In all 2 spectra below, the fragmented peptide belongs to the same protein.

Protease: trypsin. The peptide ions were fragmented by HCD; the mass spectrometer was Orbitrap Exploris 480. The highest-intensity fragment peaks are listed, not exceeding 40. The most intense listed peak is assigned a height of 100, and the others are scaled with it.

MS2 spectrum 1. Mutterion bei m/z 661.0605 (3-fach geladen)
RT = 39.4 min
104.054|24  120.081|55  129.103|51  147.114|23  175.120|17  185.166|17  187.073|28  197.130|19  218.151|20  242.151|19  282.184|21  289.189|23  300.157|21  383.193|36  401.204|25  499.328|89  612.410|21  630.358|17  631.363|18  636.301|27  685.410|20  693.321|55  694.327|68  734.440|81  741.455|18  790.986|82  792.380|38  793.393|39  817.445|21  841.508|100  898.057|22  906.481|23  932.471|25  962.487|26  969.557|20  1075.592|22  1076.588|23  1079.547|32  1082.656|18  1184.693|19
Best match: ADLTIVRVPGAFEIPLAAK
Est. probability: 0.99
Explained peaks:
104.054|24 [?]  120.081|55 [imm F]  129.103|51 [y1-H2O]  147.114|23 [y1]  175.120|17 [?]  185.166|17 [?]  187.073|28 [b2]  197.130|19 [int. VP]  218.151|20 [y2]  242.151|19 [?]  282.184|21 [int. PLA]  289.189|23 [y3]  300.157|21 [b3]  383.193|36 [b4-H2O]  401.204|25 [b4]  499.328|89 [y5]  612.410|21 [y6]  630.358|17 [?]  631.363|18 [?]  636.301|27 [?]  685.410|20 [?]  693.321|55 [?]  694.327|68 [?]  734.440|81 [y14++]  741.455|18 [y7]  790.986|82 [y15++]  792.380|38 [?]  793.393|39 [?]  817.445|21 [?]  841.508|100 [y16++]  898.057|22 [y17++]  906.481|23 [?]  932.471|25 [?]  962.487|26 [?]  969.557|20 [?]  1075.592|22 [?]  1076.588|23 [?]  1079.547|32 [?]  1082.656|18 [?]  1184.693|19 [?]

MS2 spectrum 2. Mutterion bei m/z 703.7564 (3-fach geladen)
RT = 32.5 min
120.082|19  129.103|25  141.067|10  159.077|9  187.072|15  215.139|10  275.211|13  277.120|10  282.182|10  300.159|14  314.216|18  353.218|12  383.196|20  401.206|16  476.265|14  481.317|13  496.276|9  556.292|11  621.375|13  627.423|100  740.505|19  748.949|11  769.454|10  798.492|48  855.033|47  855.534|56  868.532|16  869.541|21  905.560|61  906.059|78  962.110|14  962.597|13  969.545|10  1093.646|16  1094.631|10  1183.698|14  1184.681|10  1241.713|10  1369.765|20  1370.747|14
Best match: ADLTIVRVPGAFEIPLAAKK
Est. probability: 0.99
Explained peaks:
120.082|19 [imm F]  129.103|25 [y1-H2O]  141.067|10 [?]  159.077|9 [a2]  187.072|15 [b2]  215.139|10 [int. LT]  275.211|13 [y2]  277.120|10 [int. FE]  282.182|10 [int. PLA]  300.159|14 [b3]  314.216|18 [y6++]  353.218|12 [int. PLAA]  383.196|20 [b4-H2O]  401.206|16 [b4]  476.265|14 [?]  481.317|13 [int. PLAAK]  496.276|9 [b5-H2O]  556.292|11 [?]  621.375|13 [y12++]  627.423|100 [y6]  740.505|19 [y7]  748.949|11 [y14++]  769.454|10 [b7]  798.492|48 [y15++]  855.033|47 [y16++]  855.534|56 [y16++ 13C]  868.532|16 [b8]  869.541|21 [y8]  905.560|61 [y17++]  906.059|78 [y17++ 13C]  962.110|14 [y18++]  962.597|13 [?]  969.545|10 [?]  1093.646|16 [b11]  1094.631|10 [?]  1183.698|14 [?]  1184.681|10 [?]  1241.713|10 [y12]  1369.765|20 [b13]  1370.747|14 [?]

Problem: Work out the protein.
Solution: 6,7-dimethyl-8-ribityllumazine synthase (ribH, A0A4P6I4W3, Solidesulfovibrio carbinolicus).

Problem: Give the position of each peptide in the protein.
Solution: ADLTIVRVPGAFEIPLAAK (49-67), ADLTIVRVPGAFEIPLAAKK (49-68).

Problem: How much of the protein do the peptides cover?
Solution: Coverage by residue: 20 of 156 (13%).